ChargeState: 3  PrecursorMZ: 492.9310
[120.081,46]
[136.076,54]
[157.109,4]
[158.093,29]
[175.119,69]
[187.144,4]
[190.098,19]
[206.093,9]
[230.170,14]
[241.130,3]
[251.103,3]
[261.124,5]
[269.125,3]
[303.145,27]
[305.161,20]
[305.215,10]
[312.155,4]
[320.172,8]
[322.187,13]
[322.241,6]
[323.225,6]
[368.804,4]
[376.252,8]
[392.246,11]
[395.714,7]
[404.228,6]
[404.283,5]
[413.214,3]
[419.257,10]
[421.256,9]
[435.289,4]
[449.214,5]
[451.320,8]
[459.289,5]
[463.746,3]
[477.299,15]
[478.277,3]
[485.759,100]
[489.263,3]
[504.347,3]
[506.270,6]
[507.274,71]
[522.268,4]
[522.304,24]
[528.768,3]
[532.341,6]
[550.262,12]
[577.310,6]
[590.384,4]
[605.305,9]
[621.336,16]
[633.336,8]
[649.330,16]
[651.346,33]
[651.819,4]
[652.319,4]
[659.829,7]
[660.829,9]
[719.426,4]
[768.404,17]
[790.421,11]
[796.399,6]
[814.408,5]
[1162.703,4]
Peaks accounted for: [(175.12, "y(1) +R"), (322.19, "y(2) +F"), (421.26, "y(3) +V"), (522.30, "y(4) +T"), (651.35, "y(5) +E"), (404.23, "y(6)²⁺ +R"), (485.76, "y(7)²⁺ +Y"), (392.25, "b(1) +(+304.21)-S"), (507.27, "b(2) +D"), (528.77, "b(6)²⁺"), (157.11, "y(1)-H2O"), (158.09, "y(1)-NH3"), (305.16, "y(2)-NH3"), (633.34, "y(5)-H2O"), (790.42, "y(6)-NH3"), (395.71, "y(6)-NH3²⁺"), (489.26, "b(2)-H2O"), (320.17, "internal YR"), (449.21, "internal YRE"), (550.26, "internal YRET"), (120.08, "immonium F"), (136.08, "immonium Y"), (305.22, "cleaved tag")]
Potential peptides:
- (+304.21)-SDYRETVFR (prob. 99%)
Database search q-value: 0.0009; Measured neutral mass: 1475.771 Da

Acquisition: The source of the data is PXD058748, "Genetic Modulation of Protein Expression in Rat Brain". Organism(s): Rattus norvegicus. Recorded for this sample: material: whole brain. Enzyme: trypsin. Mass spectrometer Orbitrap Fusion, fragmentation HCD.